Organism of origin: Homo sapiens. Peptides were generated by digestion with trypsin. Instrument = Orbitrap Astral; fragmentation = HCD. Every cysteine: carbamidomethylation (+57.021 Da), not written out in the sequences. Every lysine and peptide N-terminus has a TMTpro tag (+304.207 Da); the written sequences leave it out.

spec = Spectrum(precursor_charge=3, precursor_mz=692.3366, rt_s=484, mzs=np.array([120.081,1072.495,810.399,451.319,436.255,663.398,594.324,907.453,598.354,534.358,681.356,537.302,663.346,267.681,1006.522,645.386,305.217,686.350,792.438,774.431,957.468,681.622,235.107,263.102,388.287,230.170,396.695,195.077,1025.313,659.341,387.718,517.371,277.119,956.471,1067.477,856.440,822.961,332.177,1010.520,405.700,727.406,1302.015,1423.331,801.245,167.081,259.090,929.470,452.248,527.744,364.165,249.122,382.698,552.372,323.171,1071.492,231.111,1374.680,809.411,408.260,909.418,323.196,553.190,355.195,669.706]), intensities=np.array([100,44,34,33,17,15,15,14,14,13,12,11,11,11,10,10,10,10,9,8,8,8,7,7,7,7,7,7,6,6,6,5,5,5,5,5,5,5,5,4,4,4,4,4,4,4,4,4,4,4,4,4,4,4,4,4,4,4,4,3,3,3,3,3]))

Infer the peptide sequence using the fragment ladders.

Precursor m/z = 692.3366, charge = 3+, neutral mass = 2073.988 Da.

y ladder, starting at 19.018 for water plus a proton, read from the C-terminus:
y1 451.319: +432.301 = K(+304.21)
y2 598.354: +147.035 = M(+15.99)
y4 856.440: +258.086 = perhaps E + E
From the final y ion to the full peptide (MH+): 1218.56 = a stretch of undetermined residues

The b series is read from the N-terminus and starts from a proton (1.007):
b1 436.255: +435.248 = M with the terminal +304.21
b2 537.302: +101.047 = T
b3 594.324: +57.022 = G
b4 681.356: +87.032 = S
b5 810.399: +129.043 = E
b6 957.468: +147.069 = F
b7 1072.495: +115.027 = D

The complement of y 856.440 lies 147.07 from b 1072.495: F

The steps fix MTGSEFDF[258.086 Da]M(ox)K, where a mass stands for residues that they leave open.

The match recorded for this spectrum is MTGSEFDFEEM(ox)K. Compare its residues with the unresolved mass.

The gap of 258.086 is EE, calculated 258.085.
Calculated mass 2073.988 Da; observed 2073.988 Da.

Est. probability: 99%
Annotation:
451.32	y1
598.35	y2
856.44	y4
436.26	b1
537.30	b2
594.32	b3
681.36	b4
810.40	b5
957.47	b6
1072.50	b7
534.36	y2-CH4SO
663.40	y3-CH4SO
355.20	y3-H2O++
792.44	y4-CH4SO
663.35	b4-H2O
408.26	a1
929.47	a6
235.11	internal-FD-CO
249.12	internal-EF-CO
259.09	internal-EE
263.10	internal-FD
277.12	internal-EF
120.08	immonium F
305.22	cleaved tag